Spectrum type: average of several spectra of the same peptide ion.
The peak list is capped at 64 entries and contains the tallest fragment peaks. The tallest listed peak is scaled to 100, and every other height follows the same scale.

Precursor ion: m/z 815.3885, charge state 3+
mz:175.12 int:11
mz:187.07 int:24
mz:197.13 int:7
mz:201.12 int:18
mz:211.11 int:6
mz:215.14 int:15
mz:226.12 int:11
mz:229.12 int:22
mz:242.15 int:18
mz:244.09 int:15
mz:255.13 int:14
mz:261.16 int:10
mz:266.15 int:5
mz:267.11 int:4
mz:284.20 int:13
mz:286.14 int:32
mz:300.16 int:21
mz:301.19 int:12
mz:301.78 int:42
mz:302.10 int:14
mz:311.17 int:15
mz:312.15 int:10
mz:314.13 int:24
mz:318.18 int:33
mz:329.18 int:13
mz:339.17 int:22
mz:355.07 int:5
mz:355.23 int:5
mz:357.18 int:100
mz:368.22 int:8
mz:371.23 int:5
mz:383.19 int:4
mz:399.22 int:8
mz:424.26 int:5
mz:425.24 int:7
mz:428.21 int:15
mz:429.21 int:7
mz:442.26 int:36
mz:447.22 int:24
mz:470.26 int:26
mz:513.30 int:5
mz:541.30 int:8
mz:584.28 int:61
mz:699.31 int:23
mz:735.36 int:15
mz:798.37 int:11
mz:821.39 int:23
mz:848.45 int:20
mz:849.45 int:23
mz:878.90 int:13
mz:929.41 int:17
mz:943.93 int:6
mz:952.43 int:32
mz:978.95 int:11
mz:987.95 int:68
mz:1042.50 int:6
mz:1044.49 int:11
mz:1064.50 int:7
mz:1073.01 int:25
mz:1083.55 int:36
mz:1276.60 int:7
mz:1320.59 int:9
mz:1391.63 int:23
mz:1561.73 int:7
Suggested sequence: ADLGIAFDGDGDRVIMVDHEGNK (0.99)
Mods: none
Monoisotopic mass: 2443.1438 Da
Intensity explained: 67%
Cleavages seen: 16 of 22
Taxon: Escherichia coli
Assignments: 187.07 -> b2; 201.12 -> DL-CO internal; 229.12 -> DL internal; 242.15 -> GIA internal; 261.16 -> y2; 267.11 -> HE internal; 284.20 -> LGI internal; 286.14 -> DLG internal; 300.16 -> b3; 318.18 -> y3; 329.18 -> a4; 339.17 -> b4-H2O; 355.23 -> LGIA internal; 357.18 -> b4; 399.22 -> DLGI internal; 429.21 -> y4-H2O; 442.26 -> a5; 447.22 -> y4; 470.26 -> b5; 513.30 -> a6; 541.30 -> b6; 584.28 -> y5; 699.31 -> y6; 735.36 -> y13²⁺; 798.37 -> y7; 821.39 -> y15²⁺; 878.90 -> y16²⁺; 929.41 -> y8; 943.93 -> y17-NH3²⁺; 952.43 -> y17²⁺; 978.95 -> y18-H2O²⁺; 987.95 -> y18²⁺; 1042.50 -> y9; 1044.49 -> y19²⁺; 1064.50 -> y20-NH3²⁺; 1073.01 -> y20²⁺

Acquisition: Organism(s): Escherichia coli. Note that fragmentation was by HCD.